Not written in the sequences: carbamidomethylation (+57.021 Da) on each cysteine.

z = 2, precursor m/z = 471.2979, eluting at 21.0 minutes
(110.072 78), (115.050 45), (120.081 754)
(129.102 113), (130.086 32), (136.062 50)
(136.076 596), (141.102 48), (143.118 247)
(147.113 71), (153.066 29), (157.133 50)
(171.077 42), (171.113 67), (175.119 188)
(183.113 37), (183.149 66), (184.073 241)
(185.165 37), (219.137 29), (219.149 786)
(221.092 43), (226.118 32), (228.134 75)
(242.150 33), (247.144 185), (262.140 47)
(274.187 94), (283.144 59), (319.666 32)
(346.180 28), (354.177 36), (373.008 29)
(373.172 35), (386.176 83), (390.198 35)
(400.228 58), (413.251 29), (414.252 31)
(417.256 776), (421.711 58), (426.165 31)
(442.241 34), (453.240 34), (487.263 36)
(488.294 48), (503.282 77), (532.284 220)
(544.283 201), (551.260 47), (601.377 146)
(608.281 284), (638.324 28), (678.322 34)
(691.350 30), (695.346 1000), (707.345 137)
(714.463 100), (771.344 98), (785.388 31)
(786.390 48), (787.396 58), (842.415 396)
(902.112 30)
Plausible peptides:
  GAVILK(+114.04)AR: 0.85
Mods: a diglycine remnant of ubiquitin on K6
Elemental formula: C41H76N14O11
Calculated mass: 940.5818 Da
Mass error: -0.6 ppm
Explained intensity: 7%
Bond coverage: 4 of 7
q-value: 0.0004
Protein match: Synaptic vesicle transporter SVOP and related transporters (Major facilitator superfamily) (A0A0F7SPV3)
Protein positions: 264-271
Organism: Phaffia rhodozyma
Neutral mass: 940.581 Da
Fragment annotation:
y1: 175.119
b3: 228.134
y3: 488.294
y4: 601.377
y5: 714.463

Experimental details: Derived from Phaffia rhodozyma. Sample details: strain: CBS 6938; material: cells; time: 12 h culture; extract: K-ε-GG ubiquitin remnant peptide enrichment. The digestion used trypsin. MS2 spectra: HCD, acquired on Q Exactive HF-X.